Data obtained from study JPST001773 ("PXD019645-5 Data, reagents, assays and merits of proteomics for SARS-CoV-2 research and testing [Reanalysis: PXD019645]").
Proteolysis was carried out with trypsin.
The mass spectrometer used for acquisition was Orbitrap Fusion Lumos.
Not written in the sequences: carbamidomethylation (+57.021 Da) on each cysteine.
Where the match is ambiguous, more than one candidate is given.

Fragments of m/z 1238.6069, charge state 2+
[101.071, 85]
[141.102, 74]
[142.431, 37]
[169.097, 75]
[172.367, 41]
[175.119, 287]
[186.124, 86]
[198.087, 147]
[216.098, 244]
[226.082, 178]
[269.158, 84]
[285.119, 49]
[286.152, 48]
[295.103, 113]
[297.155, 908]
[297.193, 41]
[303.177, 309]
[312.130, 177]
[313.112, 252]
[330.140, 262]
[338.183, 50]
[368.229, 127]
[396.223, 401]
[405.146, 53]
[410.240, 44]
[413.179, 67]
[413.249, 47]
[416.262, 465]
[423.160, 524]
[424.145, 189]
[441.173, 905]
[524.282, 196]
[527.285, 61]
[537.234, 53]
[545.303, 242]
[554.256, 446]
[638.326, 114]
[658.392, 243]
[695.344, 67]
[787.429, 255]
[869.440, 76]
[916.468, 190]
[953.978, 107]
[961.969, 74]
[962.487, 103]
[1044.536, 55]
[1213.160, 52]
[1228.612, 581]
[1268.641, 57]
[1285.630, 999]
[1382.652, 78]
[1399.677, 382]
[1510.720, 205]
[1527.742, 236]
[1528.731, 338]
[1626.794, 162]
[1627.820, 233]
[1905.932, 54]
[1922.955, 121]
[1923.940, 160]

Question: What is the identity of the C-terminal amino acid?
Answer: Arginine (R)

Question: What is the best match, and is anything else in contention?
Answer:
- (pyro)-QNSQLPAQVQNGPSQEELEIQR, 99%

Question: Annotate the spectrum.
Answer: 175.12 = y_1 +R | 303.18 = y_2 +Q | 416.26 = y_3 +I | 545.30 = y_4 +E | 658.39 = y_5 +L | 787.43 = y_6 +E | 916.47 = y_7 +E | 1044.54 = y_8 +Q | 1228.61 = y_10 +PS | 1285.63 = y_11 +G | 1399.68 = y_12 +N | 1527.74 = y_13 +Q | 1626.79 = y_14 +V | 1922.96 = y_17 +PAQ | 961.97 = y_17²⁺ | 226.08 = b_2 +(pyro)-QN | 313.11 = b_3 +S | 441.17 = b_4 +Q | 554.26 = b_5 +L | 286.15 = y_2-NH3 | 527.29 = y_4-H2O | 1382.65 = y_12-NH3 | 1510.72 = y_13-NH3 | 1905.93 = y_17-NH3 | 295.10 = b_3-H2O | 423.16 = b_4-H2O | 424.15 = b_4-NH3 | 537.23 = b_5-NH3 | 198.09 = a_2 | 285.12 = a_3 | 413.18 = a_4 | 141.10 = int. PA-CO | 169.10 = int. PA | 216.10 = int. SQ | 297.16 = int. PAQ | 312.13 = int. NSQ-H2O | 330.14 = int. NSQ | 396.22 = int. PAQV | 410.24 = int. QLPA | 524.28 = int. PAQVQ | 638.33 = int. PAQVQN | 101.07 = imm(Q)